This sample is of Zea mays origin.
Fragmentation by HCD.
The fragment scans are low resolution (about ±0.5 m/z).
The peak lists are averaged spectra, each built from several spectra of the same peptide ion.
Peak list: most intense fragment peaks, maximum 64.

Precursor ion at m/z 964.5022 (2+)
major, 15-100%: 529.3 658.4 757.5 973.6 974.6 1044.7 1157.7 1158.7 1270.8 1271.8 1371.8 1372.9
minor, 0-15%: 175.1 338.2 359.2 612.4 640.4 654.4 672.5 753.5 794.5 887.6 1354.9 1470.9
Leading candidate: VGDEGVTLLASEVEGSPIR - 0.99
PTMs: none
Formula: C82H138N22O31
Monoisotopic mass: 1926.9898 Da
Order not shown by the fragments: V1-G5, S11-E12, V13-E14, G15-I18
Peak identities: 175.1 y1, 529.3 y5, 757.5 y7, 973.6 y9, 1044.7 y10, 1157.7 y11, 1270.8 y12, 1371.8 y13, 1470.9 y14, 1354.9 y13-NH3, 753.5 b8-H2O, 640.4 b7-H2O or y6-H2O, 658.4 y6 or b7, 974.6 y9 13C, 1158.7 y11 13C, 1271.8 y12 13C, 1372.9 y13 13C